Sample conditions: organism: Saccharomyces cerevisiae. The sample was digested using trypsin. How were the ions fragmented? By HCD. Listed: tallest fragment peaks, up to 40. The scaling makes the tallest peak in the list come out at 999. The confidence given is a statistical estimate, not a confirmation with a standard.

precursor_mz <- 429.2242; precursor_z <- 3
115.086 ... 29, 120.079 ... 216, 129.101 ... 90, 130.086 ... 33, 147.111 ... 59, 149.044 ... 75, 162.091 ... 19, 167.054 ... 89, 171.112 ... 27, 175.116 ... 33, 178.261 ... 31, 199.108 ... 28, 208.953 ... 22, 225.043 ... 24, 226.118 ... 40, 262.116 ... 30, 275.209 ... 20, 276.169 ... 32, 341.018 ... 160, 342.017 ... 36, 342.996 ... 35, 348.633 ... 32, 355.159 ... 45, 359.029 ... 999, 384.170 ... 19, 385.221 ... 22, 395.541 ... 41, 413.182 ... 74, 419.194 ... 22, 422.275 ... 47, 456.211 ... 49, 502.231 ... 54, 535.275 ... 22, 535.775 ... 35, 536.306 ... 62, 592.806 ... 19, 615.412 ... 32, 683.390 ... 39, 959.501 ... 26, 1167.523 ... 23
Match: TPQEFFNFKK
Confidence: secure, 99%
PTMs: none | Calculated monoisotopic mass: 1284.6503 Da | Precursor mass error: +0.4 ppm | Intensity explained: 29% | Backbone bonds with an ion: 8 of 9 | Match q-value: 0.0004 | Observed mass: 1284.651 Da
Ion assignments: 120.079 = imm. F, 129.101 = y1-H2O, 130.086 = y1-NH3, 147.111 = y1, 171.112 = a2, 199.108 = b2, 275.209 = y2, 395.541 = y9^3, 422.275 = y3, 456.211 = b4, 502.231 = int. PQEF, 535.275 = y8-H2O^2, 535.775 = y8-NH3^2, 592.806 = y9^2, 683.390 = y5, 959.501 = y7